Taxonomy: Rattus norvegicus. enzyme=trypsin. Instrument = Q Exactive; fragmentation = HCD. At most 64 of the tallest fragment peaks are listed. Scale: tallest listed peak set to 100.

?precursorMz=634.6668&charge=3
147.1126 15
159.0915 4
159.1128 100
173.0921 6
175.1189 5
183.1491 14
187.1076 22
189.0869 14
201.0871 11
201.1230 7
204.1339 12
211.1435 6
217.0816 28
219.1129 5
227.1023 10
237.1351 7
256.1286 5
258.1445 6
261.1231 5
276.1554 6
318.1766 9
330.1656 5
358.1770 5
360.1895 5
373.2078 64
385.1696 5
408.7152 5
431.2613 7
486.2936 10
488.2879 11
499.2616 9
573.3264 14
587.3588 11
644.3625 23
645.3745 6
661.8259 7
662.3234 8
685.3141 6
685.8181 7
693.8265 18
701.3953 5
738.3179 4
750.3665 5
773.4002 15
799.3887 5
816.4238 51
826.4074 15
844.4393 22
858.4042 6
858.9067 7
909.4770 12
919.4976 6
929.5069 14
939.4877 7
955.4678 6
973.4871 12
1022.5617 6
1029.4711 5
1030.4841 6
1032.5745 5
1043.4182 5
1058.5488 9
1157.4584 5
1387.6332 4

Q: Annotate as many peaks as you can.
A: 147.1126 y1; 276.1554 y2; 373.2078 y3; 187.1076 y3²⁺; 486.2936 y4; 573.3264 y5; 644.3625 y6; 773.4002 y7; 844.4393 y8; 973.4871 y9; 488.2879 b4; 587.3588 b5; 701.3953 b6; 816.4238 b7; 408.7152 b7²⁺; 929.5069 b8; 1058.5488 b9; 258.1445 y2-H2O; 955.4678 y9-H2O; 799.3887 b7-NH3; 173.0921 EA-CO internal; 183.1491 LP-CO internal; 201.0871 EA internal; 201.1230 SL internal; 211.1435 LP internal; 227.1023 PE internal; 261.1231 PY internal; 360.1895 PYV internal

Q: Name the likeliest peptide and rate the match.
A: KPYVVNDLEAEASLPEK (confidence 99%)

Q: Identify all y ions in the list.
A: y1, y2, y3, y4, y5, y6, y7, y8 and y9.

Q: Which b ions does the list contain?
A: b4, b5, b6, b7, b8 and b9.

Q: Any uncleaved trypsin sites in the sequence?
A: Missed cleavages: none.